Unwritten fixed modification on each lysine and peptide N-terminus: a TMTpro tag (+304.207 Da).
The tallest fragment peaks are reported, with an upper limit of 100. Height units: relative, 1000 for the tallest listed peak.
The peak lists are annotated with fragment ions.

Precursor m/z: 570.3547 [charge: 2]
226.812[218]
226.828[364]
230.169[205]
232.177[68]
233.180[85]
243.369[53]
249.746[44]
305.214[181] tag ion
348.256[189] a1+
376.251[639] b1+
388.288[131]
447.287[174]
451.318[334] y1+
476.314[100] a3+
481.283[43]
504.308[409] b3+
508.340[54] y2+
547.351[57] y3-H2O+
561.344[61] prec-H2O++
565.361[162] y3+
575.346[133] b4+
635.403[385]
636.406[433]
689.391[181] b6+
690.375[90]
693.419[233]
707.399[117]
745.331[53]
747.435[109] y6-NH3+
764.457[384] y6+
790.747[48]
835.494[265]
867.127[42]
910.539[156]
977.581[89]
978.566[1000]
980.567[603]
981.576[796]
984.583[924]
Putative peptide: AGAAGGK [0.60] / AGAGAGK [0.15] / something unlisted [0.25]
Observed mass: 1138.695 Da

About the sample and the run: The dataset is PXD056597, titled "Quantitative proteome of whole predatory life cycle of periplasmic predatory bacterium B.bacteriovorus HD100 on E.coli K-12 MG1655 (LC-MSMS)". Species: Bdellovibrio bacteriovorus HD100. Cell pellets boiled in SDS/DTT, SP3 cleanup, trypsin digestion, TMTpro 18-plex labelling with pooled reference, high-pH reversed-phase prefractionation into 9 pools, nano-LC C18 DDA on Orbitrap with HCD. Sample conditions: strain: HD100 and K-12 MG1655; material: cell pellet; genotype: wild type; medium: Ca/HEPES buffer. Proteolysis: trypsin. Acquired on Orbitrap Fusion Lumos.